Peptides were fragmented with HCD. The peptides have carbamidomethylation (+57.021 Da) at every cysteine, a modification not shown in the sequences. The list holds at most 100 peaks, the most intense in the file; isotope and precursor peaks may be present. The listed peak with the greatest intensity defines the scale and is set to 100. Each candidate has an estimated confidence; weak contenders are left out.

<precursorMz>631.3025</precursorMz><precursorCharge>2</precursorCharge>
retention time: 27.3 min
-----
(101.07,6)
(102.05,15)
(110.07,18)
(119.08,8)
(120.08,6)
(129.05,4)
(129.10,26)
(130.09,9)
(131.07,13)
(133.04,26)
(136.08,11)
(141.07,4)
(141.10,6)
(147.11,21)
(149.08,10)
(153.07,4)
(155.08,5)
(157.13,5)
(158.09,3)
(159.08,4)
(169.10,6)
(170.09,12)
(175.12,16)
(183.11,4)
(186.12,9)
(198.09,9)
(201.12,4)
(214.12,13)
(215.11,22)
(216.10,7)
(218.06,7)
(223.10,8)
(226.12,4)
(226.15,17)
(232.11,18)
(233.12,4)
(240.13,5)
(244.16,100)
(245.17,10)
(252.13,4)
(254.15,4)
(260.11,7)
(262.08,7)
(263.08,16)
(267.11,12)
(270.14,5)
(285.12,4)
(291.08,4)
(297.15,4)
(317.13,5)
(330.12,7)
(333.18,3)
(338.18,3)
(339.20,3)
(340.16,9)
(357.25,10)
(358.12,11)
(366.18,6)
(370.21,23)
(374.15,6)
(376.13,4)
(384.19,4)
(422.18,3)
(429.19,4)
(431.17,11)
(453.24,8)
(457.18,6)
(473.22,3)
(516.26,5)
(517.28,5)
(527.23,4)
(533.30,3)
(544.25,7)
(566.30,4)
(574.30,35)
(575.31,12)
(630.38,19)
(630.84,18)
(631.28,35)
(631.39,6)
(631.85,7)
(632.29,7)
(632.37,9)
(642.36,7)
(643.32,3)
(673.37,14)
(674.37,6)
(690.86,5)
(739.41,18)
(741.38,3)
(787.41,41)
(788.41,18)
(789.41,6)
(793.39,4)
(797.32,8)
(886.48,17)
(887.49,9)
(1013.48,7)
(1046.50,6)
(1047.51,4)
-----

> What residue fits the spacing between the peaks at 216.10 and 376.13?
The gap is 160.03, which matches cysteine (C) with carbamidomethylation, residue mass 160.03.

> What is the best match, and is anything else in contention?
GGTCVNVGCIPK (prob. 0.99)

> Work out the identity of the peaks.
129.10 → y1-H2O
130.09 → y1-NH3
133.04 → immonium C(cam)
147.11 → y1
198.09 → b3-H2O
216.10 → b3
226.15 → y2-H2O
244.16 → y2
245.17 → y2 M+1
317.13 → internal VGC
357.25 → y3
358.12 → b4-H2O
370.21 → internal VNVG
374.15 → internal CVN
376.13 → b4
431.17 → internal NVGC
457.18 → b5-H2O
473.22 → internal CVNV
517.28 → y4
574.30 → y5
575.31 → y5 M+1
673.37 → y6
674.37 → y6 M+1
787.41 → y7
788.41 → y7 M+1
789.41 → y7 M+2
886.48 → y8
887.49 → y8 M+1
1046.50 → y9
1047.51 → y9 M+1

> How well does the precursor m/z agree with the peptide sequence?
Expected m/z 631.3050; deviation -4.0 ppm.